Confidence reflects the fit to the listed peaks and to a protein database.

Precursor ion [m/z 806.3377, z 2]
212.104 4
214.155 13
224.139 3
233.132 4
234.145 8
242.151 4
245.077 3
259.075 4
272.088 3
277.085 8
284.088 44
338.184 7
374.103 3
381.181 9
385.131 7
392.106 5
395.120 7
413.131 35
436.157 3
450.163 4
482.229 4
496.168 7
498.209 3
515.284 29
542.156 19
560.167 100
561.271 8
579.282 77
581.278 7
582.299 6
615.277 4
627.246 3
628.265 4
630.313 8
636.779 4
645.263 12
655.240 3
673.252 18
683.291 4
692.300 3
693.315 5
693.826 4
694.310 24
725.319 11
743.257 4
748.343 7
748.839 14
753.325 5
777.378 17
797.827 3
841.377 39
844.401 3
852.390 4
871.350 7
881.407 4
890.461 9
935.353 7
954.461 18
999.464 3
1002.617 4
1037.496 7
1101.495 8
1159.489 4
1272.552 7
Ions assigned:
mz,ion
436.16,y3 +HS(ph)L
743.26,y5 +FC(cam)
242.15,b2 +QI
338.18,y3-H3PO4
498.21,y4-H3PO4
881.41,y7-H3PO4
1272.55,y10-H3PO4
636.78,y10-H3PO4²⁺
693.32,y11-H3PO4²⁺
224.14,b2-H2O
615.28,b5-H2O
753.33,b6-NH3
852.39,b7-NH3
999.46,b8-NH3
1159.49,b9-NH3
214.16,a2
797.83,p-NH3²⁺
Peptide: QIFEDHVFC(cam)HS(ph)L (strong, 90%)
Modifications: carbamidomethylation on C9 and phosphorylation on S11
Formula: C69H99N18O23PS
Error: +1.2 ppm
Bonds covered: 3 of 11
Species: Homo sapiens
Order not shown by the fragments: Q1-I2, F3-V7, F8-C9, H10-L12

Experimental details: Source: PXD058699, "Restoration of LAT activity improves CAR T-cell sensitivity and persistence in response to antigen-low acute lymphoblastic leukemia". The sample derives from Homo sapiens. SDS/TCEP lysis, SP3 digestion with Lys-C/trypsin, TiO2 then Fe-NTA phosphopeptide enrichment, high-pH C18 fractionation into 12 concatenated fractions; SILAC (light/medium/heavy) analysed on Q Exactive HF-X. The digesting enzyme was trypsin. Instrument: Q Exactive HF-X, HCD.